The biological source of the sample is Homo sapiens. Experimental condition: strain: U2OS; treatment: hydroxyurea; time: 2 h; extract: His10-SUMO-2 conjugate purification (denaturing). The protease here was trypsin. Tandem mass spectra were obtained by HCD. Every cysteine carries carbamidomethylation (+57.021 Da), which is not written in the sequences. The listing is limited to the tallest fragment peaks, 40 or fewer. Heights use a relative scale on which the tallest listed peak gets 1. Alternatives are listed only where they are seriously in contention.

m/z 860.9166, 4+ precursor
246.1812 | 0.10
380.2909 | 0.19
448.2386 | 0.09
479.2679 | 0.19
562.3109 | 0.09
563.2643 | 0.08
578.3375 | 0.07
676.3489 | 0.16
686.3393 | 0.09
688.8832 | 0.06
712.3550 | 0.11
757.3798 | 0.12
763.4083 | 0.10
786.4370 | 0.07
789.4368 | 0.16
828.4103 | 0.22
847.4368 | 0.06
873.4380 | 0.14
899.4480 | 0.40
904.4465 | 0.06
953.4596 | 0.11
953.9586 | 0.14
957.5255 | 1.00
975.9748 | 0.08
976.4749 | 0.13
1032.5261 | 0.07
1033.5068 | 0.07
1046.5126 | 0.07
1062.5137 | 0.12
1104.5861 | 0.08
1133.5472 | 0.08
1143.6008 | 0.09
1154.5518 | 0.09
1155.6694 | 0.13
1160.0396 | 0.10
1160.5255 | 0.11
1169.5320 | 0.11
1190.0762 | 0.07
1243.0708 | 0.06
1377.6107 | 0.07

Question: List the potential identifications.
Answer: KAEEEVAAAYADELVRCPSCSFPALLDSDVK
Confidence in the match: confident

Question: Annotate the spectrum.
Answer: 957.5255 y9; 899.4480 b9; 828.4103 b8; 479.2679 y9^2; 789.4368 y7; 676.3489 y6; 953.9586 b17^2 M+1; 873.4380 b16^2; 976.4749 y17^2 M+1; 1062.5137 b10; 757.3798 b7; 1160.5255 b21-17^2; 953.4596 b17^2; 1160.0396 b21-18^2; 246.1812 y2; 686.3393 b6; 448.2386 y4; 1154.5518 y20^2; 975.9748 y17^2; 563.2643 y5; 1104.5861 y10; 1133.5472 b11; 1190.0762 y21^2; 1377.6107 b13; 1032.5261 y18^2

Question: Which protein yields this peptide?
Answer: E3 ubiquitin-protein ligase RNF216 (RNF216, Q9NWF9), residues 589 to 619.